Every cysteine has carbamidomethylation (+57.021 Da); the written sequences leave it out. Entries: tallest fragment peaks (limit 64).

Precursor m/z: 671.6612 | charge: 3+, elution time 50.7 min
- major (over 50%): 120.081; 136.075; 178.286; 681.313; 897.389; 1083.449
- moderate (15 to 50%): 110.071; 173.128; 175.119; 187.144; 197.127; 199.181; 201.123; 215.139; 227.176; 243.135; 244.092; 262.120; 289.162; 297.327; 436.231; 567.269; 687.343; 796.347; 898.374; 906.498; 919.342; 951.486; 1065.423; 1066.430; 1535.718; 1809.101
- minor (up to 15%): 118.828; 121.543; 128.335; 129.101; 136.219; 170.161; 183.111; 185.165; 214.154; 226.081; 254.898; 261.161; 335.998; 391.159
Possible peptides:
  ILFNEVTIGETDNMFNR, 99%
Formula: C88H137N23O29S
Calculated mass: 2011.9673 Da
Share of listed intensity explained: 63%
Backbone bonds with an ion: 9 of 16
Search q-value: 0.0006
Organism: Homo sapiens
Residues the ladder does not order: F3-I8, G9-E10
Annotated peaks: 120.08 = imm. F, 173.13 = int. VT-CO, 175.12 = y1, 187.14 = int. TI-CO, 197.13 = int. TI-H2O, 199.18 = a2, 201.12 = int. VT, 215.14 = int. TI, 226.08 = int. NE-H2O, 227.18 = b2, 244.09 = int. NE, 261.16 = int. LF, 262.12 = int. FN, 289.16 = y2, 391.16 = int. FNE, 436.23 = y3, 567.27 = y4, 681.31 = y5, 796.35 = y6, 897.39 = y7, 1066.43 = y9-NH3, 1083.45 = y9

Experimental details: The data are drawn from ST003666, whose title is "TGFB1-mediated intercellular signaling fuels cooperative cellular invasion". Species: Homo sapiens. Sample conditions: material: conditioned medium; strain: follower subpopulation. Digestion enzyme: trypsin. Which instrument and fragmentation? Thermo Orbitrap Fusion Lumos Tribrid and HCD.